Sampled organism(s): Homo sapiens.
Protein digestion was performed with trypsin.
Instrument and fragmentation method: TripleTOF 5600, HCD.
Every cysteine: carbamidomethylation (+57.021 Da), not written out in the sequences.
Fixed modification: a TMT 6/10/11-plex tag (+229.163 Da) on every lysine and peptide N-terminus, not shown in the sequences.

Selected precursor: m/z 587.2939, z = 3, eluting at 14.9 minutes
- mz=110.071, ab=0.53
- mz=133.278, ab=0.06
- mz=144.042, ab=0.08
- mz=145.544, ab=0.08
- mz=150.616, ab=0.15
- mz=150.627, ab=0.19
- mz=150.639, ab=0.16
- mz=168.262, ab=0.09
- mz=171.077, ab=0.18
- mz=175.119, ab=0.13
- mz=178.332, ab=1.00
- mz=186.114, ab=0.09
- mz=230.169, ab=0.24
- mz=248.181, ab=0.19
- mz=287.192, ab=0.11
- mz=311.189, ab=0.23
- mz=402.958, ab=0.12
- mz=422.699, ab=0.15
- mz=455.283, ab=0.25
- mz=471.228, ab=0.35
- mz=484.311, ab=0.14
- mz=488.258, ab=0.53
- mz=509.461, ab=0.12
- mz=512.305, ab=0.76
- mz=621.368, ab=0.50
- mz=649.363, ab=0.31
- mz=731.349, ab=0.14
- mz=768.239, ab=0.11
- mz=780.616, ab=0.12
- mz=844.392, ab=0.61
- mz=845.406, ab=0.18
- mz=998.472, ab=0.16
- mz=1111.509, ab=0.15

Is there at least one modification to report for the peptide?
Yes. To report: oxidation on P6 and oxidation on P9.

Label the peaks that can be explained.
175.12 = y1+ +R; 488.26 = y5+; 731.35 = y8+ +GAD; 844.39 = y9+ +P[Oxidation]; 422.70 = y9++; 471.23 = y10++ +P; 998.47 = y11+ +G; 1111.51 = y12+ +P[Oxidation]; 287.19 = b1+ +G; 455.28 = b3+ +PA; 512.31 = b4+ +G; 649.36 = b5+ +H; 484.31 = a4+; 621.37 = a5+; 171.08 = int. P[Oxidation]G; 110.07 = immonium H; 230.17 = whole tag

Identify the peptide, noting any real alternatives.
* GPAGHP[Oxidation]GPP[Oxidation]GADGAQGR (0.90)

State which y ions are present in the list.
y1, y5, y8, y9, y10, y11 and y12.

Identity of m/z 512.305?
The peak at m/z 512.305 belongs to b4+, i.e. the first 4 residues (GPAG), charge 1+.

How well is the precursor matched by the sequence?
That is an error of -0.1 ppm, since the calculated m/z is 587.2940.